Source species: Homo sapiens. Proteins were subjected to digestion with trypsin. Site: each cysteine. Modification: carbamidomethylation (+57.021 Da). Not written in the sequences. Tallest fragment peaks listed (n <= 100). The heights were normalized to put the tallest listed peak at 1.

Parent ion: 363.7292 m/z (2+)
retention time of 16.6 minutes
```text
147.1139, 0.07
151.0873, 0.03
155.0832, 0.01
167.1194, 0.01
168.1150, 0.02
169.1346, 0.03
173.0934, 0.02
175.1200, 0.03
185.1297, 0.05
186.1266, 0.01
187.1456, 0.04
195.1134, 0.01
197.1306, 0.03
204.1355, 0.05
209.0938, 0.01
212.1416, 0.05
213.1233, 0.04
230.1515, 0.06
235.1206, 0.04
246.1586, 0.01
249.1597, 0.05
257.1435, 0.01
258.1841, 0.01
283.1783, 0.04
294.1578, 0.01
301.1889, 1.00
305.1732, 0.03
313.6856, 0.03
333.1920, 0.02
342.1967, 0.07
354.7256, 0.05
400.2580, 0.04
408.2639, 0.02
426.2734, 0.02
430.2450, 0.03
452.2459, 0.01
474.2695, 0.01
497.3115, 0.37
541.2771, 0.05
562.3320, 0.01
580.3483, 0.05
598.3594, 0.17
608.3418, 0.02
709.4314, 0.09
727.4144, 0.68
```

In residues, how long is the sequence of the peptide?
A total of 7 residues.

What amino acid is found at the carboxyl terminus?
K, lysine.

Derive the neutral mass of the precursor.
725.444 Da = 2 × (m/z − 1.00728).

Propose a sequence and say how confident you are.
  KTPVPGK	firm, 99%

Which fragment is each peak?
m/z 147.1139: y1 +K
m/z 204.1355: y2 +G
m/z 301.1889: y3 +P
m/z 400.2580: y4 +V
m/z 497.3115: y5 +P
m/z 249.1597: y5++
m/z 598.3594: y6 +T
m/z 230.1515: b2 +KT
m/z 426.2734: b4 +PV
m/z 580.3483: b6 +PG
m/z 186.1266: y2-H2O
m/z 283.1783: y3-H2O
m/z 212.1416: b2-H2O
m/z 213.1233: b2-NH3
m/z 408.2639: b4-H2O
m/z 354.7256: precursor-H2O++
m/z 155.0832: PG internal
m/z 169.1346: PV-CO internal
m/z 197.1306: PV internal

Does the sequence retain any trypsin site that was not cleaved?
1; cleavage was missed after K1.

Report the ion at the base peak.
m/z 301.1889 is labelled y3, which refers to the last 3 residues (PGK), charge 1+.

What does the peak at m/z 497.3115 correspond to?
Peak m/z 497.3115 -> y5: the last 5 residues (PVPGK), charge 1+.

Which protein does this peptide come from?
Ras-related protein Rap-1b (RAP1B, P61224), residues 168 to 174 (other genes whose proteins hold it: 1).